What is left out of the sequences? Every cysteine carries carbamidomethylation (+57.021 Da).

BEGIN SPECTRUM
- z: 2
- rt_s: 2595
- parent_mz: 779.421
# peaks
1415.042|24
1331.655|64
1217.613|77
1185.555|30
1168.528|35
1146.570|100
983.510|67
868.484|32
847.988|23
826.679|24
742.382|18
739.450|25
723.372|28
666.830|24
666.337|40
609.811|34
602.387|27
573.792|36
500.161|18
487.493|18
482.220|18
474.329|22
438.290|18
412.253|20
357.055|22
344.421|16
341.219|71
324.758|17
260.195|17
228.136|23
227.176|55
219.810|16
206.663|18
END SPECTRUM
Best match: LLNAYDEHQTLLK
How sure: 0.99
Modifications: none | Formula: C70H112N18O22 | Monoisotopic mass: 1556.8199 Da | Bonds covered: 10 of 12 | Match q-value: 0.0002 | Protein: Pre-mRNA-processing factor 39 (PRPF39, Q86UA1) | Protein positions: 587-599 | Measured neutral mass: 1556.827 Da
Fragment matches: 1146.570 y9, 1217.613 y10, 341.219 b3, 983.510 y8, 1331.655 y11, 227.176 b2, 666.337 y11++, 573.792 y9++, 1168.528 b10-NH3, 868.484 y7, 1185.555 b10, 602.387 y5, 739.450 y6, 228.136 internal-LN, 474.329 y4, 412.253 b4, 260.195 y2

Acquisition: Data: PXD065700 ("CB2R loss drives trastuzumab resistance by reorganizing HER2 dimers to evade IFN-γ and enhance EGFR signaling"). The analysed material came from Homo sapiens. Recorded for this sample: strain: HEK293T; material: cells; genotype: HER2 overexpression. Proteins were cut into peptides with trypsin. Recorded with HCD fragmentation (instrument: Q Exactive).